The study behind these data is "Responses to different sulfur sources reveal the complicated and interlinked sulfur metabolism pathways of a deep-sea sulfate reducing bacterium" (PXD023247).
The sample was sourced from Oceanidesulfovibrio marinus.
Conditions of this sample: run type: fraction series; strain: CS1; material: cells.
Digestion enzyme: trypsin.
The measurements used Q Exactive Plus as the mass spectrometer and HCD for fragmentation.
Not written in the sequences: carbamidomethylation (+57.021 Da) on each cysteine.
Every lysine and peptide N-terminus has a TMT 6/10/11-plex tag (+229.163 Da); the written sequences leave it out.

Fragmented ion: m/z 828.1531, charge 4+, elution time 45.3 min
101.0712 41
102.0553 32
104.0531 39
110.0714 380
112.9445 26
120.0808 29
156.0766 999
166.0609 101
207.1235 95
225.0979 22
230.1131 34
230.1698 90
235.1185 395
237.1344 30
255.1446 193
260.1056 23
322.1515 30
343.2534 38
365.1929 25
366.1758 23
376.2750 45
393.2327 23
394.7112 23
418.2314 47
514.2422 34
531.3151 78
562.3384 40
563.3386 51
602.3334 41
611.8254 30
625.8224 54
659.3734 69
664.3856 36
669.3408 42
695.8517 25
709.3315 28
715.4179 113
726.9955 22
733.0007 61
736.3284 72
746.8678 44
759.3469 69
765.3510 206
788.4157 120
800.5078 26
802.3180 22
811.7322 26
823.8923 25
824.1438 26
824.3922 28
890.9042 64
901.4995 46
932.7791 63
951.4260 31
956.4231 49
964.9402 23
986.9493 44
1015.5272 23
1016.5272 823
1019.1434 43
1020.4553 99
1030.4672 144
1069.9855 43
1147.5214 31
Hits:
  GMLQELDPHSAYMDKEEFSEMQVH (90%)
Modified residues: only the fixed ones | Molecular formula: C138[13C]8H223N33[15N]2O46S3 | Calculated monoisotopic mass: 3308.5558 Da | Intensity explained: 81% | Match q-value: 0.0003 | Precursor neutral mass: 3308.583 Da | Cleavage: one end was not made by the enzyme
Assigned peaks:
* 101.0712 = imm. Q
* 102.0553 = imm. E
* 104.0531 = imm. M
* 110.0714 = imm. H
* 120.0808 = imm. F
* 156.0766 = y1
* 207.1235 = int. PH-CO
* 225.0979 = int. HS
* 230.1698 = cleaved tag
* 235.1185 = int. PH
* 237.1344 = y2-H2O
* 255.1446 = y2
* 260.1056 = int. MQ
* 322.1515 = int. PHS
* 365.1929 = y3-H2O
* 366.1758 = y3-NH3
* 418.2314 = b2
* 514.2422 = y4
* 531.3151 = b3
* 602.3334 = int. DKE
* 625.8224 = b9++
* 659.3734 = b4
* 669.3408 = b10++
* 695.8517 = b11-H2O++
* 733.0007 = y16+++
* 746.8678 = y10++
* 765.3510 = y17+++
* 788.4157 = b5
* 811.7322 = b17+++
* 823.8923 = prec-NH3++++
* 824.1438 = prec-NH3++++ 13C
* 824.3922 = prec-NH3++++ 13C2
* 901.4995 = b6
* 932.7791 = b20+++
* 951.4260 = y13++
* 986.9493 = y14++
* 1016.5272 = b7
* 1019.1434 = b22+++
* 1030.4672 = y15++
* 1147.5214 = y17++